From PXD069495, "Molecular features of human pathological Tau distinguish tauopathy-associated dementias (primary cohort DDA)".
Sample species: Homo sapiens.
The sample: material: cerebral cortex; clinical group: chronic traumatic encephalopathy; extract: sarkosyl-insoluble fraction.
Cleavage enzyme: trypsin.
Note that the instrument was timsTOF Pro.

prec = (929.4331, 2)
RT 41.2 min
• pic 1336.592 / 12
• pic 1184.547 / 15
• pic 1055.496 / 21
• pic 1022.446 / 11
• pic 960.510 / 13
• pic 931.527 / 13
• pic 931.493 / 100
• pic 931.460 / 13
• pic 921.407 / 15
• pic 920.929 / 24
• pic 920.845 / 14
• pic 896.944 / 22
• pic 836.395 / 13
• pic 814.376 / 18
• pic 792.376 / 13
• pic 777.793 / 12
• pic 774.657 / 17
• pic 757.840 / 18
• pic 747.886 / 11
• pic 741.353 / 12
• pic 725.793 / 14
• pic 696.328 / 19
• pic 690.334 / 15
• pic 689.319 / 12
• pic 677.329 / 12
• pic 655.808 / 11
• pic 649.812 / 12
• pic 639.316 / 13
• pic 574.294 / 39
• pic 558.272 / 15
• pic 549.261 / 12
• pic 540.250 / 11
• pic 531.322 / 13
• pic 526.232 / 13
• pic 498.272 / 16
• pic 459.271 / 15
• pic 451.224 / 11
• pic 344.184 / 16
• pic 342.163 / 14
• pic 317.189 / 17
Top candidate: STSTQGLEHDLDDVNAR (fairly high, 90%)
Theoretical neutral mass: 1856.8500 Da | Intensity explained: 18% | Bond coverage: 5 of 16 | Species: Homo sapiens | Order taken from the database: S1-T4, G6-L11, V14-R17
Assignments:
• pic 1336.592 / 12 <y12-NH3>
• pic 1184.547 / 15 <none>
• pic 1055.496 / 21 <none>
• pic 1022.446 / 11 <none>
• pic 960.510 / 13 <none>
• pic 931.527 / 13 <none>
• pic 931.493 / 100 <none>
• pic 931.460 / 13 <none>
• pic 921.407 / 15 <none>
• pic 920.929 / 24 <prec-NH3++>
• pic 920.845 / 14 <none>
• pic 896.944 / 22 <none>
• pic 836.395 / 13 <none>
• pic 814.376 / 18 <none>
• pic 792.376 / 13 <none>
• pic 777.793 / 12 <none>
• pic 774.657 / 17 <none>
• pic 757.840 / 18 <none>
• pic 747.886 / 11 <none>
• pic 741.353 / 12 <y13++>
• pic 725.793 / 14 <none>
• pic 696.328 / 19 <none>
• pic 690.334 / 15 <none>
• pic 689.319 / 12 <y6>
• pic 677.329 / 12 <y12++>
• pic 655.808 / 11 <none>
• pic 649.812 / 12 <none>
• pic 639.316 / 13 <none>
• pic 574.294 / 39 <y5>
• pic 558.272 / 15 <none>
• pic 549.261 / 12 <none>
• pic 540.250 / 11 <none>
• pic 531.322 / 13 <none>
• pic 526.232 / 13 <none>
• pic 498.272 / 16 <none>
• pic 459.271 / 15 <y4>
• pic 451.224 / 11 <none>
• pic 344.184 / 16 <none>
• pic 342.163 / 14 <none>
• pic 317.189 / 17 <none>